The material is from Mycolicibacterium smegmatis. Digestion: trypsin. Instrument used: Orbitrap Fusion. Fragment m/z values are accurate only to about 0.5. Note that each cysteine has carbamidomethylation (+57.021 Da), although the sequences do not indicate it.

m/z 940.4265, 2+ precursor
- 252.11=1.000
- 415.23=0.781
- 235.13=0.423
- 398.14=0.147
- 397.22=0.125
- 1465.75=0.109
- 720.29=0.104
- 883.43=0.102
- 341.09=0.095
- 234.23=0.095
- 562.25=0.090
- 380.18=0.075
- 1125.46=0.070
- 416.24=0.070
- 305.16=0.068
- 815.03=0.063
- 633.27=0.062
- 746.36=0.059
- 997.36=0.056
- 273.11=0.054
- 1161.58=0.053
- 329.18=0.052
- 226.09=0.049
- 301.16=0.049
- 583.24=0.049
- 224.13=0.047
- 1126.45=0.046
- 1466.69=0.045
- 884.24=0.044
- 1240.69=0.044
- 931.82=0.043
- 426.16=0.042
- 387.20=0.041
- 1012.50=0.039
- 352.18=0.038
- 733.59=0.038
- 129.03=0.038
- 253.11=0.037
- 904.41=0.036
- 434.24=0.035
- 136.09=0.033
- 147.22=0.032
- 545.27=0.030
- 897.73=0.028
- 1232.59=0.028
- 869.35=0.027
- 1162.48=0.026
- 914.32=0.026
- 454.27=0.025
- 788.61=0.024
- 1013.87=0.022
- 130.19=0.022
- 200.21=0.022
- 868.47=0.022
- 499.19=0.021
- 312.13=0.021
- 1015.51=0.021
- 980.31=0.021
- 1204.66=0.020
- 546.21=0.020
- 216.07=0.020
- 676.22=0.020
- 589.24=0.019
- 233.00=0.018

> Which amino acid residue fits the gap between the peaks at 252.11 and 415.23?
That is a gap of 163.12, so it matches tyrosine (Y) (residue mass 163.06).

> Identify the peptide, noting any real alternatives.
NHYPQDLEYSAQEASK (prob. 0.99)

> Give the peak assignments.
129.03: y1-H2O, 136.09: imm. Y, 147.22: y1, 216.07: y2-H2O, 224.13: a2, 234.23: y2, 235.13: b2-NH3, 252.11: b2, 305.16: y3, 387.20: a3, 397.22: b3-H2O, 398.14: b3-NH3, 415.23: b3, 434.24: y4, 545.27: y5-NH3, 562.25: y5, 633.27: y6, 720.29: y7, 868.47: b7, 883.43: y8, 884.24: y8 isotope, 980.31: b8-NH3, 997.36: b8, 1012.50: y9, 1125.46: y10, 1126.45: y10 isotope, 1240.69: y11, 1465.75: y13, 1466.69: y13 isotope

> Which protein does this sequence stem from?
Long-chain-fatty-acid--AMP ligase FadD32 (fadD32, A0R618), residues 494 to 509.

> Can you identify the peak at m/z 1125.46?
The peak at m/z 1125.46 is the ion y10, which here means the last 10 residues (LEYSAQEASK), charge 1+.

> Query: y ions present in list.
y1, y2, y3, y4, y5, y6, y7, y8, y9, y10, y11 and y13.

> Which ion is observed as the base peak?
m/z 252.11 is due to b2, that is, the first 2 residues (NH), charge 1+.